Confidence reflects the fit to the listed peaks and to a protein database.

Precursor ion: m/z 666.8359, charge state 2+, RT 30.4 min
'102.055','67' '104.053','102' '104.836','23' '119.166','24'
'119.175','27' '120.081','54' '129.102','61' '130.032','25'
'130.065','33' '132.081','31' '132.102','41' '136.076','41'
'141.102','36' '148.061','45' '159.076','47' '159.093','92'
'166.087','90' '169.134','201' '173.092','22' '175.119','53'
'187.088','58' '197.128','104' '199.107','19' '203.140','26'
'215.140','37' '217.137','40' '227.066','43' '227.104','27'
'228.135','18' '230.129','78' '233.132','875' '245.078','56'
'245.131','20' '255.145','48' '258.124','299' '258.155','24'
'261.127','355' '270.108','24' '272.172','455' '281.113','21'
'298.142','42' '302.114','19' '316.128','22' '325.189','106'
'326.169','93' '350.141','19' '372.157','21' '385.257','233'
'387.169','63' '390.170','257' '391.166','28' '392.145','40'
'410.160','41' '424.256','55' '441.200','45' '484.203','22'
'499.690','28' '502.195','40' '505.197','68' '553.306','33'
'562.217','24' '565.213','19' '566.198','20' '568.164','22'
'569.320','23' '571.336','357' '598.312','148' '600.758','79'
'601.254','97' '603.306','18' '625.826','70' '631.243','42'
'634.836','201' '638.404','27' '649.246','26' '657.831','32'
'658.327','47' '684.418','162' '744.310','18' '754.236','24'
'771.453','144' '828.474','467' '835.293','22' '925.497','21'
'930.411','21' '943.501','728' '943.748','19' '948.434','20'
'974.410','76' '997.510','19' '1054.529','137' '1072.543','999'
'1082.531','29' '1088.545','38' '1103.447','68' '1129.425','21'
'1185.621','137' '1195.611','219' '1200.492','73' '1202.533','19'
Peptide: M[Oxidation]LEDGSIWLPR, 0.99
Modifications: oxidation on M1
Chemical formula: C59H93N15O18S
Monoisotopic mass: 1331.6544 Da
Precursor error: +2.2 ppm
Explained intensity: 67%
Backbone bonds with an ion: 10 of 10
Peptide ends: one end was not made by the enzyme
Order taken from the database: none
Labelled peaks:
175.119	y1
272.172	y2
385.257	y3
571.336	y4
684.418	y5
771.453	y6
828.474	y7
943.501	y8
1072.543	y9
1185.621	y10
261.127	b2
390.170	b3
505.197	b4
562.217	b5
649.246	b6
255.145	y2-NH3
925.497	y8-H2O
1054.529	y9-H2O
197.128	b2-CH4SO
326.169	b3-CH4SO
372.157	b3-H2O
441.200	b4-CH4SO
631.243	b6-H2O
930.411	b8-H2O
233.132	a2
634.836	precursor-CH4SO^2
657.831	precursor-H2O^2
658.327	precursor-NH3^2
227.066	internal ED-H2O
245.078	internal ED
102.055	Imm-E
104.053	Imm-M
159.093	Imm-W

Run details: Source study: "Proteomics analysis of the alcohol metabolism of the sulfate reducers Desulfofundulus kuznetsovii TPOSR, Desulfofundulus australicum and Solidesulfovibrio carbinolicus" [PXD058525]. Sample conditions: organism: Desulfofundulus kuznetsovii; strain: TPOSR; material: cells; genotype: wild type; treatment: electron donor: lactate (control); dose: 20 mM; time: mid-exponential phase; setting: 55 °C. Digestion was done with trypsin. Mass spectrometer Orbitrap Exploris 480, fragmentation HCD.